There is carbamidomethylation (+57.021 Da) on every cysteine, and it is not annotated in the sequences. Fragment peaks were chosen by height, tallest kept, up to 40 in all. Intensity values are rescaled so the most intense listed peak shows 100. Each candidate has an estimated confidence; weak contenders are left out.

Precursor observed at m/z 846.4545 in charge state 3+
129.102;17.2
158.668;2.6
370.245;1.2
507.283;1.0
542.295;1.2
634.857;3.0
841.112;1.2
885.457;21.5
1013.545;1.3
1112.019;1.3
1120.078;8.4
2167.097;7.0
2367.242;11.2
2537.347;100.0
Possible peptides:
1) GLKAGDQIQSGVDAAIKPGNTLPMR - 90%
Chemical formula: C108H185N33O35S | Explained intensity: 84% | Bond coverage: 7 of 24 | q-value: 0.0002 | Protein match: Large ribosomal subunit protein uL2 (rplB, P60424) | Position in protein: 109-133 | Observed mass: 2536.342 Da | Order taken from the database: G1-L2, G5-D6, Q7-D13, A14-I16, P18-R25
Fragment ions:
885.457 → y8
1013.545 → y9
507.283 → y9^2
634.857 → y12^2
1120.078 → y22^2
2367.242 → y23
370.245 → b4
542.295 → b6
2537.347 → parent

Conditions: This one is from Escherichia coli. The protease here was trypsin. The instrument in this experiment was Q Exactive Plus. The software merged each recognised isotope cluster into one peak at charge 1.